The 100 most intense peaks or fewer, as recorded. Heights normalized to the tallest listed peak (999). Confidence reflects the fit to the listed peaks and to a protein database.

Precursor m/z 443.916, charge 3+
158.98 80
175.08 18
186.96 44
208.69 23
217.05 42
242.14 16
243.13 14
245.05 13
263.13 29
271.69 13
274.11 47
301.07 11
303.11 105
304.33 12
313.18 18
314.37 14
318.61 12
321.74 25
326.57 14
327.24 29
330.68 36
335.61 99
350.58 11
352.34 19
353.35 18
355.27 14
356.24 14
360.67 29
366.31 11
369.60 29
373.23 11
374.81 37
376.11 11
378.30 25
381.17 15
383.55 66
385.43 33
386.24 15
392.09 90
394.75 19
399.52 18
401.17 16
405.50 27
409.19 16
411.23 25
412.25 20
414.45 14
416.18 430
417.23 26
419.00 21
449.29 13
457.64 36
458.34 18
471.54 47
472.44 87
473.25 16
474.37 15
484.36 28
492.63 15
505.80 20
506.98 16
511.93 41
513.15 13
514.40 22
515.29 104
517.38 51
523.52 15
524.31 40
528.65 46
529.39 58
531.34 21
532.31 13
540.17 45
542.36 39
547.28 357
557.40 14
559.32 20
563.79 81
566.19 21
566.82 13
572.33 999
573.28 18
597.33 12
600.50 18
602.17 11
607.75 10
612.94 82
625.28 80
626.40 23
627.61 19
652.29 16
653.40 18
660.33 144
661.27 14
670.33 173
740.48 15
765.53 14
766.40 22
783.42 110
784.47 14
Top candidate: DANKLQIMLQR (85%); else EGNKLQIMLQR (5%)
More than one sequence is compatible with the scan.
Chemical formula: C56H100N18O17S | Matched intensity: 62% | Observed mass: 1328.726 Da | Order not shown by the fragments: D1-A2, K4-L5, Q10-R11
Matched peaks (top candidate):
158.98	a2
186.96	b2
274.11	y4++
303.11	y2
330.68	y5++
335.61	b6++
392.09	b7++
416.18	y3
417.23	y3 iso1
514.40	b9++
515.29	y8++
542.36	b5
547.28	y4
563.79	y9-NH3++ or y9-H2O++
572.33	y9++
660.33	y5
661.27	y5 iso1
670.33	b6
766.40	b7-NH3
783.42	b7
784.47	b7 iso1

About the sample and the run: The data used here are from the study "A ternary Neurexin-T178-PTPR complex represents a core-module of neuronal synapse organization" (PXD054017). Species in the dataset: Mus musculus and Rattus norvegicus. Sample conditions: material: brain membrane fraction; treatment: affinity purification with anti-NRX1-3; method: Orbitrap Elite, CID top10. Peptides were produced with trypsin as the protease. Note that fragmentation was by CID. Fragment masses are of low resolution, good to about 0.5 m/z.